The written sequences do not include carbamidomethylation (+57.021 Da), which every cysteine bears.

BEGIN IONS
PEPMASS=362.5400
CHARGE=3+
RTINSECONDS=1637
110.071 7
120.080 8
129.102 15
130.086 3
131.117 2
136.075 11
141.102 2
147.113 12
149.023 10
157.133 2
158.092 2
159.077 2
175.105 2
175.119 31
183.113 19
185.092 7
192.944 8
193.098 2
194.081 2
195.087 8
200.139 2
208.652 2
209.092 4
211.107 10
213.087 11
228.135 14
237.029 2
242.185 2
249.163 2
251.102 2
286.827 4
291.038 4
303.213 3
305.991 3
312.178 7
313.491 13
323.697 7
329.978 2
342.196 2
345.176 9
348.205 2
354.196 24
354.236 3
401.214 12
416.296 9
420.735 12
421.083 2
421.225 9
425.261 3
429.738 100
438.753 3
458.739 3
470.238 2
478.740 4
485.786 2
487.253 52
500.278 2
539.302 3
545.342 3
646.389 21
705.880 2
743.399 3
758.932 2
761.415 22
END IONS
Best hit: LNPDTELKR
Match confidence: 0.90
Modifications: none; Chemical formula: C46H80N14O16; Calculated monoisotopic mass: 1084.5877 Da; Precursor mass error: +9.7 ppm; Protein: Ribosome quality control complex subunit TCF25 (TCF25, Q9BQ70); Residues: 185-193; Protein's organism: Homo sapiens
Interpreted peaks:
- y1, 175.12
- y2, 303.21
- y3, 416.30
- y3++, 208.65
- y4, 545.34
- y5, 646.39
- y5++, 323.70
- y6, 761.42
- y7++, 429.74
- y7+++, 286.83
- b2, 228.14
- y1-NH3, 158.09
- y6-H2O, 743.40
- y7-H2O++, 420.74
- y7-NH3++, 421.23
- b2-NH3, 211.11
- a2, 200.14
- int(PD-CO), 185.09
- int(PD), 213.09
- int(LK), 242.19

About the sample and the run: Derived from Homo sapiens. Fragmentation | HCD.